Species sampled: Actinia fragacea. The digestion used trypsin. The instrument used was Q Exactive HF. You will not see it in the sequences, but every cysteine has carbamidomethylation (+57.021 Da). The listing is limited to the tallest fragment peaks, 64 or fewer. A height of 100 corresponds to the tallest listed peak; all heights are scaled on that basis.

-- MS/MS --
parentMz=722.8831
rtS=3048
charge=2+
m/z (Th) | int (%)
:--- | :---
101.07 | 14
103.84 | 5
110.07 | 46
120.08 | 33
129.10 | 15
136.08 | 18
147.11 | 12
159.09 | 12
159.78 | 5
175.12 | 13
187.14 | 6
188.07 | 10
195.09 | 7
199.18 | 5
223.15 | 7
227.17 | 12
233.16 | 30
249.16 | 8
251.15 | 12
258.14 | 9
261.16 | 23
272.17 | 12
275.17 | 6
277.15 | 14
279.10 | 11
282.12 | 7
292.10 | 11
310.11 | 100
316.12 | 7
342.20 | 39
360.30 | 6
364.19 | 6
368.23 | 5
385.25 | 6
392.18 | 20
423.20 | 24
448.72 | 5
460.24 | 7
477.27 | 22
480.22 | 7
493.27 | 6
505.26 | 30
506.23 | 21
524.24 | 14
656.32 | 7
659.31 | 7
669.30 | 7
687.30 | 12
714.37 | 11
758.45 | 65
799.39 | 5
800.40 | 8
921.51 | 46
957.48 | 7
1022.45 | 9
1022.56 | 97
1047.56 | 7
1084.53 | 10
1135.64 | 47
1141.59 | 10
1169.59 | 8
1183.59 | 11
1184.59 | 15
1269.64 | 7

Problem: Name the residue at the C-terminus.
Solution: Arginine [R].

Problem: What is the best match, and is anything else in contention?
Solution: DGHLTYPYLLPR
Assignment confidence: 0.99
Alternatives: none

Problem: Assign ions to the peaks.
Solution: 110.07 -> imm(H), 136.08 -> imm(Y), 175.12 -> y1+, 195.09 -> internal-GH, 199.18 -> internal-LL-CO, 223.15 -> internal-HL-CO, 227.17 -> internal-LL, 249.16 -> internal-YL-CO, 251.15 -> internal-HL, 272.17 -> y2+, 277.15 -> internal-YL, 282.12 -> a3+, 292.10 -> b3-H2O+, 310.11 -> b3+, 368.23 -> y3-NH3+, 385.25 -> y3+, 423.20 -> b4+, 506.23 -> b5-H2O+, 524.24 -> b5+, 659.31 -> a6+, 669.30 -> b6-H2O+, 687.30 -> b6+, 714.37 -> precursor-NH3++, 758.45 -> y6+, 921.51 -> y7+, 1022.56 -> y8+, 1135.64 -> y9+

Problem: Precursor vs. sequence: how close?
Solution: The error is +0.4 ppm relative to the theoretical m/z of 722.8828.

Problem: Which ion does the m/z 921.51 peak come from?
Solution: The ion at m/z 921.51 is y7+, corresponding to the last 7 residues (YPYLLPR), charge 1+.